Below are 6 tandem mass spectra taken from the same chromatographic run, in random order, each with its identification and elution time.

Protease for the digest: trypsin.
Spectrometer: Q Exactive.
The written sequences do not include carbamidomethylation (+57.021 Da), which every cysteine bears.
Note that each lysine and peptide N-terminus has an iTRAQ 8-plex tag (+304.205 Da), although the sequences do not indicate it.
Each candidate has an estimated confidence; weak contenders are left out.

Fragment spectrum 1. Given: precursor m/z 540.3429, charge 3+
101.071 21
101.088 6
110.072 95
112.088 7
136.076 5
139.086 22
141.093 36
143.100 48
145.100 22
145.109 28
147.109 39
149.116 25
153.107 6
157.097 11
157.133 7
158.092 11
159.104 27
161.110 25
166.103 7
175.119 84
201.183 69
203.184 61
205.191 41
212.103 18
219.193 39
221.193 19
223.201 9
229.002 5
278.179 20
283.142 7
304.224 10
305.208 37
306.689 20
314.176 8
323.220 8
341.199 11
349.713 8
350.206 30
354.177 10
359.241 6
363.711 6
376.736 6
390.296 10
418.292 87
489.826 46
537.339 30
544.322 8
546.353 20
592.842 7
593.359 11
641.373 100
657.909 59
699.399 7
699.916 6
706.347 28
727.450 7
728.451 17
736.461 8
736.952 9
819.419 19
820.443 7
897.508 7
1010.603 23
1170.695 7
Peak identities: 101.071 (immonium Q); 112.088 (immonium R-NH3); 158.092 (y1-NH3); 175.119 (y1); 283.142 (int(PNA)); 354.177 (int(PNAA)); 359.241 (y3); 390.296 (a1); 418.292 (b1); 489.826 (b3^2); 537.339 (y7^2); 544.322 (y5); 546.353 (b2); 641.373 (y6); 657.909 (b7-NH3^2)
Best match: LQKPNAAIR (high)
RT: 11.6 min

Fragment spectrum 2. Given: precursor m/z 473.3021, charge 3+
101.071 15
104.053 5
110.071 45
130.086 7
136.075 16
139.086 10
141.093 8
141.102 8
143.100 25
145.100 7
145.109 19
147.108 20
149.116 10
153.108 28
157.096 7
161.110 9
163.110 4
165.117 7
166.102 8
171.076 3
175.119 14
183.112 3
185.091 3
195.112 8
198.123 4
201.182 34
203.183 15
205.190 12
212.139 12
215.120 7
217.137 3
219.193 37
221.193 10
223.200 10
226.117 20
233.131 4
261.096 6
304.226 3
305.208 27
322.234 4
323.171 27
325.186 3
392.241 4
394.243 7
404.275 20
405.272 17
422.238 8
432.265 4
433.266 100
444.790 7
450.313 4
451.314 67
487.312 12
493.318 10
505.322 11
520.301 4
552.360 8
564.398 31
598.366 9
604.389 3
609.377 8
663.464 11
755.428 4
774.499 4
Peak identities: 101.071 (immonium Q); 305.208 (whole tag); 323.171 (int(PPQ)); 325.186 (int(PQV)); 405.272 (a1); 422.238 (int(PPQV)); 433.266 (b1); 444.790 (y5^2); 451.314 (y1); 493.318 (y6^2); 564.398 (y2); 663.464 (y3); 755.428 (b4); 774.499 (y4-NH3)
Best match: QPPQVIK (fairly high)
RT: 13.1 min

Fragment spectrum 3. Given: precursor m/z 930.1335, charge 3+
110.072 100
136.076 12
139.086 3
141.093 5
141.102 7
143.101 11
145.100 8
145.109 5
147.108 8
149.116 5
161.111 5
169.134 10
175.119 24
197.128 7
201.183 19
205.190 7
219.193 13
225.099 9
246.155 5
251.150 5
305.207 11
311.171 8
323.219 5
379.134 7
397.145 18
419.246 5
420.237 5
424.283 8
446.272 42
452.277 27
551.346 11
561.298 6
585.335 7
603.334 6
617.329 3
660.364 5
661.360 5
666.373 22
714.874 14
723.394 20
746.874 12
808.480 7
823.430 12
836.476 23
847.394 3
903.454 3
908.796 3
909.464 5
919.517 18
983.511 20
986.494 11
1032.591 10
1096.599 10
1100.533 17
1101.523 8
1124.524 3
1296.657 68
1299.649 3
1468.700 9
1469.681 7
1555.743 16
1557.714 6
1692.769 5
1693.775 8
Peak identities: 110.072 (immonium H); 136.076 (immonium Y); 169.134 (int(PV-CO)); 175.119 (y1); 197.128 (int(PV)); 225.099 (int(HS)); 251.150 (int(IH)); 311.171 (int(PVN)); 397.145 (int(HSGD)); 424.283 (a1); 446.272 (y4); 452.277 (b1); 551.346 (b2); 561.298 (y5); 617.329 (b8^2); 660.364 (y6); 666.373 (b3); 723.394 (b4); 746.874 (b11^2); 808.480 (a5); 823.430 (y7); 836.476 (b5); 903.454 (y16^2); 908.796 (precursor-CH4SO^3); 919.517 (b6-CH4SO); 983.511 (b6); 986.494 (y8); 1096.599 (b7); 1100.533 (y9); 1296.657 (y11); 1468.700 (y13); 1555.743 (y14); 1692.769 (y15); 1693.775 (y15 iso1)
Best match: FVDGLM(+15.99)IHSGDPVNYYVDTAVR (high)
RT: 54.5 min

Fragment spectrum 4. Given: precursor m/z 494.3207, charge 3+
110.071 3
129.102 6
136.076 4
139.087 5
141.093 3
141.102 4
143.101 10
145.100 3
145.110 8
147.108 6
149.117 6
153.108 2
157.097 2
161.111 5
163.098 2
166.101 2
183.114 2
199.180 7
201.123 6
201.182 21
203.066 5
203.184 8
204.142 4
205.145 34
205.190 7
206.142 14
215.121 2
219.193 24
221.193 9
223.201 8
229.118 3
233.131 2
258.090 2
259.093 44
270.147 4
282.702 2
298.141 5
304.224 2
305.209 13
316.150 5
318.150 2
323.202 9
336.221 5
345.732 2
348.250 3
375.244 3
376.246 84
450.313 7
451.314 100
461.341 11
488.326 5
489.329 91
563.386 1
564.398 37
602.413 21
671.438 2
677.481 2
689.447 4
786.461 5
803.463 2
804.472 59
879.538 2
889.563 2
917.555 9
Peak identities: 201.123 (int(IS)); 203.066 (int(SD)); 229.118 (int(DL)); 282.702 (y2^2); 305.209 (whole tag); 316.150 (int(ISD)); 348.250 (a1); 376.246 (b1); 451.314 (y1); 489.329 (b2); 564.398 (y2); 602.413 (b3); 671.438 (b4-H2O); 677.481 (y3); 689.447 (b4); 786.461 (b5-H2O); 804.472 (b5); 879.538 (y5); 889.563 (a6); 917.555 (b6)
Best match: AIISDLIK (high)
RT: 49.1 min

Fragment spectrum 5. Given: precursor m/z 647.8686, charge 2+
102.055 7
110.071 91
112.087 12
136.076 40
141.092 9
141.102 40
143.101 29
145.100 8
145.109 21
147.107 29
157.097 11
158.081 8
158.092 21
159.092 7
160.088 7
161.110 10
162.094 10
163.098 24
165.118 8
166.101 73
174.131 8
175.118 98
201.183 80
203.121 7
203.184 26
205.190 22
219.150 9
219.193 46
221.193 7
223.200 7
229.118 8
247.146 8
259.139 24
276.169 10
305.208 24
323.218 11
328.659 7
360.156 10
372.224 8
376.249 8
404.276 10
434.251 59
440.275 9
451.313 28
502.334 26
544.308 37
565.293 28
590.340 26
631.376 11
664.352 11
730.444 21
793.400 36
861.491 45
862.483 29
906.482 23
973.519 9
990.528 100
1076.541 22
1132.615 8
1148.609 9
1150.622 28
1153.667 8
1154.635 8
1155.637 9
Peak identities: 102.055 (immonium E); 112.087 (immonium R-NH3); 158.092 (y1-NH3); 175.118 (y1); 259.139 (y2-NH3); 276.169 (y2); 372.224 (y3-NH3); 502.334 (y4); 565.293 (b2); 631.376 (y5); 664.352 (b3); 730.444 (y6); 793.400 (b4); 906.482 (b5)
Best match: MEVELITR (fairly high); alternatively EMVELITR (very low)
The peaks leave doubt about the order of one residue pair.
RT: 36.5 min

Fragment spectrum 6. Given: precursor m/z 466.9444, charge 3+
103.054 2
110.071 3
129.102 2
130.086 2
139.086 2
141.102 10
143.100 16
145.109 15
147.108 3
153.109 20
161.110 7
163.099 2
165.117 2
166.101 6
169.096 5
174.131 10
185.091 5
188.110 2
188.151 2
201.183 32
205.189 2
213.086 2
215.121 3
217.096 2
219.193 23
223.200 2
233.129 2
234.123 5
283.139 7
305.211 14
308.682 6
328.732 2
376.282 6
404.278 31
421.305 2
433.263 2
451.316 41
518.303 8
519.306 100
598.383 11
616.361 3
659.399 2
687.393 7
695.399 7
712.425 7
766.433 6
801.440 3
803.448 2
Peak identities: 141.102 (int(PA-CO)); 169.096 (int(PA)); 185.091 (int(DP-CO)); 213.086 (int(DP)); 283.139 (int(PAN)); 305.211 (whole tag); 376.282 (a1); 404.278 (b1); 451.316 (y1); 519.306 (b2); 598.383 (y2); 616.361 (b3); 659.399 (a4); 687.393 (b4); 695.399 (y3-NH3); 712.425 (y3); 766.433 (y4-NH3); 801.440 (b5)
Best match: VDPANFK (high)
RT: 19.6 min